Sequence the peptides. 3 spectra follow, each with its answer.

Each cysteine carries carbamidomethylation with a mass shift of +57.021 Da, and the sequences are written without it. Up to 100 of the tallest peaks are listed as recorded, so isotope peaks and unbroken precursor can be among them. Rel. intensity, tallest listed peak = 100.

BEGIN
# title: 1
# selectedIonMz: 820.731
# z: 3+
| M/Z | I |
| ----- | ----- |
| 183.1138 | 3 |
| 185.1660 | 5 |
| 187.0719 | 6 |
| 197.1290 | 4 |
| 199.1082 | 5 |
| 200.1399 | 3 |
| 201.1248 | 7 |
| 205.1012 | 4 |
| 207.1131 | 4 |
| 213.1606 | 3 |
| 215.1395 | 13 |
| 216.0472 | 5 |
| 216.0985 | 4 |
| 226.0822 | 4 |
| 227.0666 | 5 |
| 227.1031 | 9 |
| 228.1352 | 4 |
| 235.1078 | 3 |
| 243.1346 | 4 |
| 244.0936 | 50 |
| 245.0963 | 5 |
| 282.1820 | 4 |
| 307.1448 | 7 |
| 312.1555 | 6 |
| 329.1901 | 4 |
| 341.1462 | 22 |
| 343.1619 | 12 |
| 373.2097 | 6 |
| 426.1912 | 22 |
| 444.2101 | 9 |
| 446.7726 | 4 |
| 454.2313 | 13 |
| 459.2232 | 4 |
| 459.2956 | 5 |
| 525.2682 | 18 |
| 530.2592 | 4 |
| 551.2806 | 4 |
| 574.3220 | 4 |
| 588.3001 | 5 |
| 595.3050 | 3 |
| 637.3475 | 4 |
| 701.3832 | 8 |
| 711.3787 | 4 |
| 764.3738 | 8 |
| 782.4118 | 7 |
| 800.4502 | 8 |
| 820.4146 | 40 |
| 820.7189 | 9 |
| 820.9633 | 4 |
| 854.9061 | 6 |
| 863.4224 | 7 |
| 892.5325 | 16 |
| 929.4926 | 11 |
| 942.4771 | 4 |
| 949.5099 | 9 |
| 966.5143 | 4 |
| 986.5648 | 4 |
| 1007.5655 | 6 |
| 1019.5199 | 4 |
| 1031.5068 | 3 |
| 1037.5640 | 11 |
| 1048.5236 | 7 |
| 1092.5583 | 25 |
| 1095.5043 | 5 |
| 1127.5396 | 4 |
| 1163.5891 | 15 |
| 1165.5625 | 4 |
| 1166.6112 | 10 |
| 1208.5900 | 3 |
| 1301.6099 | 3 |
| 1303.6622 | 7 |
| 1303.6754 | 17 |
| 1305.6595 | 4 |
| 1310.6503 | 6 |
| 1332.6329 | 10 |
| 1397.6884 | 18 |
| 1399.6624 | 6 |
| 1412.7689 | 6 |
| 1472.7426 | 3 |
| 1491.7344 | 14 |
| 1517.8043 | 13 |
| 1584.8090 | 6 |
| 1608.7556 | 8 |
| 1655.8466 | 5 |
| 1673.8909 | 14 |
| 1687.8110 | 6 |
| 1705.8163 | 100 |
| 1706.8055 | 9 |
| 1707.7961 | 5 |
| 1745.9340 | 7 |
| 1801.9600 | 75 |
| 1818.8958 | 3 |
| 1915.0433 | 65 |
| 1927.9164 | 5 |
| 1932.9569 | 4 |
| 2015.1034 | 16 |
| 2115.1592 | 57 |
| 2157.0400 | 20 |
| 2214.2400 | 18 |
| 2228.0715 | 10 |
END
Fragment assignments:
mz,ion
205.1012,a2
863.4224,y8
1095.5043,y10
1208.5900,y11
1491.7344,y13
2157.0400,y19
2228.0715,y20
Sequence: MTATEALNHPWLTMGSEQLSSR
Estimated confidence: probable, 90%
Close rivals: n/a
Calculated monoisotopic mass: 2459.1573 Da | Source protein: Titin isoform X1 (ttn.1, A0AC58GHJ4) | Order not shown by the fragments: M1-T2, T4-H9, P10-W11, T13-M14, G15-R22

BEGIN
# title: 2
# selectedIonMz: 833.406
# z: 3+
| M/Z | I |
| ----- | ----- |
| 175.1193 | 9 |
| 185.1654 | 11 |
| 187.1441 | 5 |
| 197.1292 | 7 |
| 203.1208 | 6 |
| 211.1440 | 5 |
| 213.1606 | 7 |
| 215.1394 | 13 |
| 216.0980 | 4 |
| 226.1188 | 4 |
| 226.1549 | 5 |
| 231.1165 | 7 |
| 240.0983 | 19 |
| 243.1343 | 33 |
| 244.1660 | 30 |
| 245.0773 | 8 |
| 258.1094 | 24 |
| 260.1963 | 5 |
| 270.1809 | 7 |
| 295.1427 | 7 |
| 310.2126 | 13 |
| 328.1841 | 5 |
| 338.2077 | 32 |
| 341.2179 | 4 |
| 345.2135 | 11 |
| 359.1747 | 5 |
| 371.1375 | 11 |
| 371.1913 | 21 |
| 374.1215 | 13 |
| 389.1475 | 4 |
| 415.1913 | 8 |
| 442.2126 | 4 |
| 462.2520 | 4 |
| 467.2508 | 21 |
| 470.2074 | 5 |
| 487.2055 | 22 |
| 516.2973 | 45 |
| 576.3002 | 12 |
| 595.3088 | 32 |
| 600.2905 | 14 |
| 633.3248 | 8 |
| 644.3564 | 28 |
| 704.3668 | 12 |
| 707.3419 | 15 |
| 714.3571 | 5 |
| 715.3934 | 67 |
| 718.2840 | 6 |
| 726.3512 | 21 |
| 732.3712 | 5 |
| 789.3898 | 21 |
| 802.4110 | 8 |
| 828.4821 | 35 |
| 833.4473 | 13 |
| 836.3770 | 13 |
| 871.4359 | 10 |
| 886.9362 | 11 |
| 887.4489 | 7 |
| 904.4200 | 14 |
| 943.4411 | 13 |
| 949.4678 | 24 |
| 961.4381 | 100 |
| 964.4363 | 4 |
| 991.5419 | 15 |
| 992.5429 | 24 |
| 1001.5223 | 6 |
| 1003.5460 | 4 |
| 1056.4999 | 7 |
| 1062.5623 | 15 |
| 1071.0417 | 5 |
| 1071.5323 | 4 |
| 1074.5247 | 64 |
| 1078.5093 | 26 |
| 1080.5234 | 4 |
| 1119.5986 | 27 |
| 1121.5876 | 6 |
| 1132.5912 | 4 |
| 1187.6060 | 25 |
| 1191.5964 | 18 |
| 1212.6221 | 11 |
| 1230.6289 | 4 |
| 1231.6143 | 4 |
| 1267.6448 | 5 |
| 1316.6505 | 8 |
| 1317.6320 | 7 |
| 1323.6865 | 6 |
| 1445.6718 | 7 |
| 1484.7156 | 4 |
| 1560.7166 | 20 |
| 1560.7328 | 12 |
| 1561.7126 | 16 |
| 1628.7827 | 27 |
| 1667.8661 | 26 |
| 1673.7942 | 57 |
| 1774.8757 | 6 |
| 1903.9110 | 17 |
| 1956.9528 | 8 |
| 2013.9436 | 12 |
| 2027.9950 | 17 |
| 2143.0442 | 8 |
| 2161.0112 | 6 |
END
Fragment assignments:
mz,ion
197.1292,a2
226.1549,y2-H2O
244.1660,y2
310.2126,a3
328.1841,y3-NH3
338.2077,b3
345.2135,y3
359.1747,internal QMV
371.1375,internal EQM-H2O
371.1913,internal IEQ
374.1215,internal DEE
389.1475,internal EQM
467.2508,b4
487.2055,internal IDEE
595.3088,b5
714.3571,y6-H2O
726.3512,b6
732.3712,y6
789.3898,y7
886.9362,y16²⁺
904.4200,y8
961.4381,y9
1074.5247,y10
1187.6060,y11
1316.6505,y12
1560.7166,y14
1561.7126,y14+i
1673.7942,y15
1903.9110,b17
2013.9436,y18-H2O
2161.0112,y19
Sequence: [-17.0265]-QIIEQMVIDEELLGDGHSYTPK
Estimated confidence: secure, 99%
Close rivals: n/a
Calculated monoisotopic mass: 2497.2047 Da | Source protein: Proteasome subunit beta (psmb4, A8E7N8) | Order not shown by the fragments: Q1-I3, D9-E10, S18-Y19, P21-K22

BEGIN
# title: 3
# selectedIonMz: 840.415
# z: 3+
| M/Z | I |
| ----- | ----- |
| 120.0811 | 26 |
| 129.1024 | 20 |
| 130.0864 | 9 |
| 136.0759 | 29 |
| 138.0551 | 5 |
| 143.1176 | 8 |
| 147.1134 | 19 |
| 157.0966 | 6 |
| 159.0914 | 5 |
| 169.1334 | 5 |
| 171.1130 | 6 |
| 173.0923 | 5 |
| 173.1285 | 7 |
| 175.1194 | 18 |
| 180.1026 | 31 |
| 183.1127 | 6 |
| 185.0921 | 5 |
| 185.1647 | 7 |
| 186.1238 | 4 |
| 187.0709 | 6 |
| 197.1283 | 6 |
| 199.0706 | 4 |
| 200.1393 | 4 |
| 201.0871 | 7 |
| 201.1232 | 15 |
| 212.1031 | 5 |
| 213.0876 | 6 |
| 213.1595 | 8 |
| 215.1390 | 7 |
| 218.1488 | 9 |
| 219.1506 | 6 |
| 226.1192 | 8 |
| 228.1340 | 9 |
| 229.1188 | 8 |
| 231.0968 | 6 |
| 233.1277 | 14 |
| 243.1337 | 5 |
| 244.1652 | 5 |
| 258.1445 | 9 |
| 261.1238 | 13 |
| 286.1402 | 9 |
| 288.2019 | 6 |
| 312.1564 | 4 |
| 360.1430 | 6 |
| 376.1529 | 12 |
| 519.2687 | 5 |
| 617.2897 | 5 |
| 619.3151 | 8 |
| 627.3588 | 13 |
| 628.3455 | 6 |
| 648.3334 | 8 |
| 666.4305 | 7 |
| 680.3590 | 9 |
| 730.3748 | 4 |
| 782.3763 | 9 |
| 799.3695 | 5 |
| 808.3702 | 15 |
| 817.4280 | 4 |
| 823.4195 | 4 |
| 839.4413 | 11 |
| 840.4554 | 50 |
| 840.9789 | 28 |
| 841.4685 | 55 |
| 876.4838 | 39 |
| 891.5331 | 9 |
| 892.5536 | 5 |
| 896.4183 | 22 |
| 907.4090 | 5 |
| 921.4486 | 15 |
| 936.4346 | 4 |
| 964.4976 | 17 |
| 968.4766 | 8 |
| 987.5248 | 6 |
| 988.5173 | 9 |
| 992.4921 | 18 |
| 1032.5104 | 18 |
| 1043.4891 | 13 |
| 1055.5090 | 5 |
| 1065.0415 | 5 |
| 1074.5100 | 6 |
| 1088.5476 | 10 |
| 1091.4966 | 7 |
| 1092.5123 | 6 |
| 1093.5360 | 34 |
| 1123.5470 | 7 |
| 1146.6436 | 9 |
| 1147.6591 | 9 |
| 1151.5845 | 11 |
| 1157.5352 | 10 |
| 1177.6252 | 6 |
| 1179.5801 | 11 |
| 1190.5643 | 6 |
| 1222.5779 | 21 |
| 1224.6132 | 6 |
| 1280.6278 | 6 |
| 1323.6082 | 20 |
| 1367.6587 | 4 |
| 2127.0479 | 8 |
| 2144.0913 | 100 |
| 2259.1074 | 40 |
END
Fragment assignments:
mz,ion
120.0811,imm. F
136.0759,imm. Y
175.1194,y1
197.1283,b2-CH4SO
233.1277,a2
261.1238,b2
312.1564,b3-CH4SO
376.1529,b3
619.3151,y5
730.3748,b13-NH3²⁺
782.3763,y6
896.4183,y7
968.4766,b8
992.4921,b17-H2O²⁺
1043.4891,y8
1055.5090,b9
1157.5352,y9
1367.6587,y11
2127.0479,y18-NH3
2144.0913,y18
2259.1074,y19
Sequence: IM[+15.9949]DPIERPSPPLNFNYTNQTR
Estimated confidence: secure, 99%
Close rivals: n/a
Calculated monoisotopic mass: 2518.2275 Da | Source protein: Titin isoform X1 (ttn.1, A0AC58GHJ4) | Order not shown by the fragments: I1-M2, P4-P8, P11-L12, T17-T20

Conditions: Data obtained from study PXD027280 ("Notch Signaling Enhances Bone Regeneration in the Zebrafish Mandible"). The sample material stems from Danio rerio. The study asks how Notch signaling affects bone regeneration after mandibular injury in zebrafish, using pharmacological Notch inhibition and conditional transgenic Notch stimulation. Proteomics of the regenerating mandible tissue was used to examine how Notch shapes the metabolic landscape of the callus. Cleaved with trypsin. MS/MS acquired on Q Exactive HF. Multiply charged fragments may be listed at their singly charged m/z, since the data were charge-deconvoluted.